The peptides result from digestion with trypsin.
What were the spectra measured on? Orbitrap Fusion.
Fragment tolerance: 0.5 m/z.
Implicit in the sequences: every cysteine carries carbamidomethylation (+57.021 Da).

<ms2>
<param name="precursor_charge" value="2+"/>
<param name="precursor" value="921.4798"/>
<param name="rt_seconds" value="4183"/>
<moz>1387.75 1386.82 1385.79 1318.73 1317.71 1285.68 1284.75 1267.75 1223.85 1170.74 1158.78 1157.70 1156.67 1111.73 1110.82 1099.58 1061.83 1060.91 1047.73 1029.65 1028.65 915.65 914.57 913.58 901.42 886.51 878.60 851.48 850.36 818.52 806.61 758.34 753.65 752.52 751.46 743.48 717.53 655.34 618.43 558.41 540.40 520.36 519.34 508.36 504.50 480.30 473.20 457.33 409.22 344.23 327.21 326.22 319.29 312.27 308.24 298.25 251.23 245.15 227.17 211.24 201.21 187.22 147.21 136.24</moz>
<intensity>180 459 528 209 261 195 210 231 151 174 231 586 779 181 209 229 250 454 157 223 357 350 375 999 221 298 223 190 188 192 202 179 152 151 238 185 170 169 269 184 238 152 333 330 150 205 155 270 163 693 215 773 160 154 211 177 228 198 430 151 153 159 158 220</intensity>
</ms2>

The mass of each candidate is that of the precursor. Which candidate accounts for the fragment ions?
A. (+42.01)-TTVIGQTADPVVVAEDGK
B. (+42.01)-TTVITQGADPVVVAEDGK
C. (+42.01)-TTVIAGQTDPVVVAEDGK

B fits best. Matched ions (b and y): 14 for A, 17 for B and 12 for C.

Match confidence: 0.85
Fragment assignments: 913.58 y9, 1156.67 y12, 326.22 b3-H2O, 344.23 b3, 1157.70 y12 13C, 1385.79 y14, 1386.82 y14 13C, 227.17 b2-H2O, 914.57 y9 13C, 1028.65 y10, 519.34 y5, 457.33 b4, 618.43 y6, 540.40 b5-H2O, 1099.58 y11, 1029.65 y10 13C, 1284.75 y13, 245.15 b2, 1285.68 y13 13C, 743.48 b7, 558.41 b5, 717.53 y7, 319.29 y3, 187.22 y2-NH3, 147.21 y1, 520.36 y5 13C